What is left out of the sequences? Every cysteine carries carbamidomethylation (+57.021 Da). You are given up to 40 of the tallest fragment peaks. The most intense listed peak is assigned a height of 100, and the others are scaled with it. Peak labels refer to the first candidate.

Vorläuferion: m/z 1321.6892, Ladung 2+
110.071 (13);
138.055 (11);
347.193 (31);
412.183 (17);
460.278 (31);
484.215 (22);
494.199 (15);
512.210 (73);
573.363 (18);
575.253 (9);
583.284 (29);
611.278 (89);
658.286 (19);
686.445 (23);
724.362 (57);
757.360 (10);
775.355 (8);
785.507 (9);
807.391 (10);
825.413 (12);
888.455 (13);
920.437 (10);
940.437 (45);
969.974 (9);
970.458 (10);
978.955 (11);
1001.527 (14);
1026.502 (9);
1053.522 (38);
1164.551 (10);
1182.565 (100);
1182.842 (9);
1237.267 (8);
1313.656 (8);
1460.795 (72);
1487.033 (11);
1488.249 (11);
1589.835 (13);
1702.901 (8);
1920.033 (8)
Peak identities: 1182.565 -> b_11 | 611.278 -> b_6 | 512.210 -> b_5 | 1460.795 -> y_13 | 724.362 -> b_7 | 940.437 -> b_9 | 1053.522 -> b_10 | 460.278 -> y_4 | 347.193 -> y_3 | 583.284 -> a_6 | 686.445 -> y_6 | 484.215 -> a_5 | 573.363 -> y_5 | 412.183 -> int. EPGQ | 494.199 -> b_5-H2O | 110.071 -> Imm-H | 1589.835 -> y_14 | 825.413 -> b_8 | 978.955 -> b_18²⁺ | 970.458 -> b_18-NH3²⁺ | 1164.551 -> b_11-H2O | 785.507 -> y_7 | 1026.502 -> b_19-H2O²⁺
Peptide call: DATSHVLTDLEPGQEYTVLLIAEK - confident, 99%
Modifications: none | Chemical formula: C117H188N28O41 | Mass error: +5.7 ppm | Cleavages seen: 12 of 23 | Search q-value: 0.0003 | Protein match: Tenascin (Tnc, Q80YX1) | Location: 1034-1057 | Observed mass: 2641.364 Da

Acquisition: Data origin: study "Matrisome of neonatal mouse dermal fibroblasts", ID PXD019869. The sample analysed here came from Mus musculus. The study compares the protein composition of extracellular matrices deposited in vitro by neonatal mouse dermal fibroblasts from wild-type, Spag17 heterozygous and Spag17 knockout mice. Cell-derived matrices were decellularized and analysed by label-free LC-MS/MS proteomics. Sample conditions: material: extracellular matrix deposited by neonatal dermal fibroblasts; genotype: wild type; extract: decellularized matrix, urea solubilized, deglycosylated, Lys-C/trypsin digest. Digestion of the proteins employed trypsin. Tandem mass spectra were obtained on LTQ Orbitrap Velos.